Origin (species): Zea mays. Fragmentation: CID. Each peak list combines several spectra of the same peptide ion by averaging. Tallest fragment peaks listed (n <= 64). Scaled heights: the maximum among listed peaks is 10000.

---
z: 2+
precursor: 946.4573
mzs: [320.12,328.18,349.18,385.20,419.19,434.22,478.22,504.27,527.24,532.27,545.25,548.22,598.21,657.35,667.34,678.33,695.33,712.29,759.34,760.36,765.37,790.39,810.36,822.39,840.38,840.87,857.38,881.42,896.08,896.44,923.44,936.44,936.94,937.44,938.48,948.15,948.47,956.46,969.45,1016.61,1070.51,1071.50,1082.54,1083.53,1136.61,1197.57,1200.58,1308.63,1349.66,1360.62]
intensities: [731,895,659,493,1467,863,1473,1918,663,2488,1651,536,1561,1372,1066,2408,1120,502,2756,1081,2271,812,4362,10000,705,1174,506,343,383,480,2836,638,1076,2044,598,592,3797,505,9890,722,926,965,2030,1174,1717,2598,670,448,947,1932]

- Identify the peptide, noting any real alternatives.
  #1 VIDGFYDIFGSSIESSR 99%

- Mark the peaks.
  [(349.18, "y_3"), (478.22, "y_4"), (678.33, "y_6"), (765.37, "y_7"), (822.39, "y_8"), (969.45, "y_9"), (1082.54, "y_10"), (1197.57, "y_11"), (1360.62, "y_12"), (840.38, "y_15^2"), (328.18, "b_3"), (385.20, "b_4"), (532.27, "b_5"), (695.33, "b_6"), (810.36, "b_7"), (923.44, "b_8"), (1070.51, "b_9"), (504.27, "a_5"), (667.34, "a_6"), (937.44, "precursor-18^2"), (320.12, "int. DGF"), (840.87, "y_15^2 13C"), (1071.50, "b_9 13C"), (1083.53, "y_10 13C")]

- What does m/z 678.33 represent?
  The ion at m/z 678.33 is y_6, corresponding to the last 6 residues (SIESSR), charge 1+.

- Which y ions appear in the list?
  y3, y4, y6, y7, y8, y9, y10, y11, y12 and y15.

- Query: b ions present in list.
  b3, b4, b5, b6, b7, b8 and b9.

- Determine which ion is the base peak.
  The ion y_8 gives the peak at m/z 822.39; it corresponds to the last 8 residues (GSSIESSR), charge 1+.